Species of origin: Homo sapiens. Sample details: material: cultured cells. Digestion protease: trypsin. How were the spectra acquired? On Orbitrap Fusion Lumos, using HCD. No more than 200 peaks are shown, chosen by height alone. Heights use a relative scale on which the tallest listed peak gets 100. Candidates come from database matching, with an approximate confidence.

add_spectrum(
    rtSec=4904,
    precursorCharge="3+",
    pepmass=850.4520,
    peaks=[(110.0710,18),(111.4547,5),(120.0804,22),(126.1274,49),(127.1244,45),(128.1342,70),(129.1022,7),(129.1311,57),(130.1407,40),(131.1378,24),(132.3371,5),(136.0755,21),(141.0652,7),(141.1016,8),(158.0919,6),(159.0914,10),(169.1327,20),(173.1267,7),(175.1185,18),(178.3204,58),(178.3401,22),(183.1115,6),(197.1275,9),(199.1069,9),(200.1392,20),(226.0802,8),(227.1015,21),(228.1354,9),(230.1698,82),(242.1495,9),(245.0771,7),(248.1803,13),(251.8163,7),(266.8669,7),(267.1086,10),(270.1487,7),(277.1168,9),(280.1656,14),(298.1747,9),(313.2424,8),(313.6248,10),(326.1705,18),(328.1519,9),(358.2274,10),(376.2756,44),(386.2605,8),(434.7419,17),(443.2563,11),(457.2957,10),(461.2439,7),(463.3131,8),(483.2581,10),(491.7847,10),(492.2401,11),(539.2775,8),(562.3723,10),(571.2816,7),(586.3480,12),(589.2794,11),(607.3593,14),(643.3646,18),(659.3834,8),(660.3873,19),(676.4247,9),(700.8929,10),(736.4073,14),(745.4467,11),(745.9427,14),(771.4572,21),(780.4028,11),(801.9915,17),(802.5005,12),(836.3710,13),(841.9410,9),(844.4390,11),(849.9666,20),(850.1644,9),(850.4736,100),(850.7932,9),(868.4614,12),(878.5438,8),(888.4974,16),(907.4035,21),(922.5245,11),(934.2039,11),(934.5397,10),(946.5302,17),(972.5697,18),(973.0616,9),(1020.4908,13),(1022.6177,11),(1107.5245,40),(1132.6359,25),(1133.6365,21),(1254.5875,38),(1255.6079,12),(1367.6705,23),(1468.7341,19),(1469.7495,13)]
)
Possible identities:
* QVEGK[+229.1629]NPVTIFSLATNEMWR, secure
Monoisotopic mass: 2548.3311 Da
Matched intensity: 44%
Backbone bonds with an ion: 13 of 19
Organism: Homo sapiens
Fragment matches:
230.17: intact tag
128.13: reporter ion
129.13: reporter ion
126.13: reporter ion
127.12: reporter ion
130.14: reporter ion
1107.52: y9
1254.59: y10
131.14: reporter ion
1367.67: y11
120.08: imm(F)
771.46: b5
907.40: y7
200.14: a2
1468.73: y12
175.12: y1
434.74: b6-NH3 2+
280.17: internal PVT-H2O
836.37: y6
1020.49: y8
1469.75: y12 M+1
868.46: b6-NH3
844.44: prec-H2O 3+
443.26: b6 2+
492.24: y3
159.09: imm(W)
483.26: b7-NH3 2+
491.78: b7 2+
228.14: b2
298.17: internal PVT
158.09: y1-NH3